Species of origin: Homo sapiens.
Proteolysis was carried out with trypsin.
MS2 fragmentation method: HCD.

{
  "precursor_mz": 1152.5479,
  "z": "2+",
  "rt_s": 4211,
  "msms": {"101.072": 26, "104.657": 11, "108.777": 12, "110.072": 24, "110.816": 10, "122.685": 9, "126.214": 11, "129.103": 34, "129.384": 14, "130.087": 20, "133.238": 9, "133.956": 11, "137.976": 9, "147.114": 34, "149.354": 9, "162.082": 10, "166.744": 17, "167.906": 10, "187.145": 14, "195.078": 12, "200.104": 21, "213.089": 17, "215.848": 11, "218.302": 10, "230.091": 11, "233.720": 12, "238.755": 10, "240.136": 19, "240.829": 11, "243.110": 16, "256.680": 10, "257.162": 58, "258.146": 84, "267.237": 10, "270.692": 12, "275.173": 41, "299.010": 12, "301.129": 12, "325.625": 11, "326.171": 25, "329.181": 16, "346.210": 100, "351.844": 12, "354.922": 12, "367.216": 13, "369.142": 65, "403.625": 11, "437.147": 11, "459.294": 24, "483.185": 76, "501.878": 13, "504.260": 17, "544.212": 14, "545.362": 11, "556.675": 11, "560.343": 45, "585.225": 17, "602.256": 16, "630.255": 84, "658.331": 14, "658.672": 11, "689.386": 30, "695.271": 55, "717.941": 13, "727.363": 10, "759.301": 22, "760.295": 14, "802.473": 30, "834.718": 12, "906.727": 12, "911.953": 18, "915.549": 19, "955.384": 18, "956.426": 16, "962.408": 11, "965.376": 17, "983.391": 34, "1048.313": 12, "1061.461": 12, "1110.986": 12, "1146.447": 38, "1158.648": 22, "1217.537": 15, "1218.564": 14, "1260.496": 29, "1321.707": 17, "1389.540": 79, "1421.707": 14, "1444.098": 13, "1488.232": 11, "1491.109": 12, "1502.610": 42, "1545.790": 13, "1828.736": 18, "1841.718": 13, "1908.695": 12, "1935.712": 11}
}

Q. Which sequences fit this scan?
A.
1. [-17.0265]-QEQNFESHYNEILETLAQK (0.99)

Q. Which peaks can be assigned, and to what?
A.
immonium Q	101.072
immonium H	110.072
y1-H2O+	129.103
y1-NH3+	130.087
y1+	147.114
int(AQ)	200.104
a2+	213.089
int(QN)	243.110
y2-H2O+	257.162
y2-NH3+	258.146
y2+	275.173
int(HY)	301.129
y3-NH3+	329.181
y3+	346.210
b3+	369.142
y4+	459.294
b4+	483.185
y5+	560.343
a5+	602.256
b5+	630.255
y6+	689.386
b11++	695.271
b6+	759.301
y7+	802.473
y8+	915.549
b8-H2O+	965.376
b8+	983.391
b9+	1146.447
y10+	1158.648
b10+	1260.496
y11+	1321.707
b11+	1389.540
b12+	1502.610
y13+	1545.790

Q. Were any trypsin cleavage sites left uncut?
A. No site was missed.

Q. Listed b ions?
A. b3, b4, b5, b6, b8, b9, b10, b11 and b12.

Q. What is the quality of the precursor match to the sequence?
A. The m/z calculates to 1152.5426, so the error is +4.6 ppm.

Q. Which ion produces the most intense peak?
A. The peak at m/z 346.210 belongs to y3+, i.e. the last 3 residues (AQK), charge 1+.